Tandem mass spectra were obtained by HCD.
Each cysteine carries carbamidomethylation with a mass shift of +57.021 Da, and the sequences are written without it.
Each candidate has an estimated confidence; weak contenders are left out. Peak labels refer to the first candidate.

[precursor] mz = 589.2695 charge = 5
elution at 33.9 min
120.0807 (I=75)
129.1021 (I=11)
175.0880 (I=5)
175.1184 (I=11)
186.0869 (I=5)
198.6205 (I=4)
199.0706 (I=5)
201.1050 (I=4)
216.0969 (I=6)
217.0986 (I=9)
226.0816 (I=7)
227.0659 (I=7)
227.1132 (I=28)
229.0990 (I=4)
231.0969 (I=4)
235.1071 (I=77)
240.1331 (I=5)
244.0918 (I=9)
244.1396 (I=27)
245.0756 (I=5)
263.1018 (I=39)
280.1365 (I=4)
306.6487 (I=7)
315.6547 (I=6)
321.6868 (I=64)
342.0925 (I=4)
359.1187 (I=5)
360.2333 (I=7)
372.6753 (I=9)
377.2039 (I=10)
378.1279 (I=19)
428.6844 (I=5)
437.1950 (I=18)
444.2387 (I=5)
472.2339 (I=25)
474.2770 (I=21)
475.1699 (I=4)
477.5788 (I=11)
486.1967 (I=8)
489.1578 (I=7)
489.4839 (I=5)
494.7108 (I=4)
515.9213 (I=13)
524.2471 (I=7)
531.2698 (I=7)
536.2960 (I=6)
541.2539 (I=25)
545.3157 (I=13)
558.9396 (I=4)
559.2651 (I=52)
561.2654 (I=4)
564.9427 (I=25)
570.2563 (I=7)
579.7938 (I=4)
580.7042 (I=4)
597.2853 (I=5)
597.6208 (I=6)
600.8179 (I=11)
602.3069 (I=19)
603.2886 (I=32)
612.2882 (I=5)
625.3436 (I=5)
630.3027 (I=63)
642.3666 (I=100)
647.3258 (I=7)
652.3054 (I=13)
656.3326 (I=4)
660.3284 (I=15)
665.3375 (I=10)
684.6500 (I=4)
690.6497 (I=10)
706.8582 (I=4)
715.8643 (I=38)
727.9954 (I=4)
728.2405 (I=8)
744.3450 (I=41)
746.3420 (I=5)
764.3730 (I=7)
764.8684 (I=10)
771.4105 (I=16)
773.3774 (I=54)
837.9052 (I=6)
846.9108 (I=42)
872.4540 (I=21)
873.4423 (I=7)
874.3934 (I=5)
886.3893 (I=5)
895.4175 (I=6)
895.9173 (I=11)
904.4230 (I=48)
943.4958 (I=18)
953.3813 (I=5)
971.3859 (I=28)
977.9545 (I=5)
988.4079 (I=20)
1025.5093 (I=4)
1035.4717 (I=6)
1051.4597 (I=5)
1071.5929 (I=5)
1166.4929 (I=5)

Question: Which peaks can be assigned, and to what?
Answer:
y1+ 175.1184
y3+ 360.2333
y4+ 474.2770
y5+ 545.3157
y6+ 642.3666
y6++ 321.6868
y7+ 771.4105
y8+ 872.4540
y9+ 943.4958
y10+ 1071.5929
y10++ 536.2960
y11++ 600.8179
y12++ 665.3375
y13++ 715.8643
y13+++ 477.5788
y14++ 773.3774
y14+++ 515.9213
y15++ 846.9108
y15+++ 564.9427
y16++ 904.4230
y16+++ 603.2886
y17++ 977.9545
y17+++ 652.3054
y18++ 1035.4717
y18+++ 690.6497
b2+ 244.1396
b4+ 472.2339
b5+ 559.2651
b5++ 280.1365
b6+ 630.3027
b6++ 315.6547
b7+ 744.3450
b7++ 372.6753
b8++ 437.1950
b9+ 988.4079
b9++ 494.7108
y6-NH3+ 625.3436
y7-H2O++ 377.2039
y12-H2O++ 656.3326
y13-H2O++ 706.8582
y14-H2O++ 764.3730
y14-NH3++ 764.8684
y15-H2O++ 837.9052
y16-H2O++ 895.4175
y16-NH3++ 895.9173
b2-NH3+ 227.1132
b5-H2O+ 541.2539
b6-H2O+ 612.2882
b6-H2O++ 306.6487
b8-NH3++ 428.6844
b9-NH3+ 971.3859
b9-NH3++ 486.1967
a4+ 444.2387
a5+ 531.2698
a6+ 602.3069
internal AN 186.0869
internal PM-CO 201.1050
internal NE-CO 216.0969
internal NE-H2O 226.0816
internal ED-H2O 227.0659
internal PM 229.0990
internal TE 231.0969
internal DF-CO 235.1071
internal NE 244.0918
internal ED 245.0756
internal DF 263.1018
internal NED 359.1187
internal DFD 378.1279
imm. F 120.0807

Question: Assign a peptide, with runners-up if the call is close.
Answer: SRPMSANEDFDFDTEEKATEPANGKR
Assignment confidence: 0.99
Runners-up: none close

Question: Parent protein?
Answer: Putative ankyrin repeat domain-containing protein 26-like protein (ANKRD26P1, Q6NSI1), residues 276 to 301.

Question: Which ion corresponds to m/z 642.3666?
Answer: Ion: y6+. m/z: 642.3666. Corresponds to the last 6 residues (PANGKR), charge 1+.

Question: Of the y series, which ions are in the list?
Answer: y1, y3, y4, y5, y6, y7, y8, y9, y10, y11, y12, y13, y14, y15, y16, y17 and y18.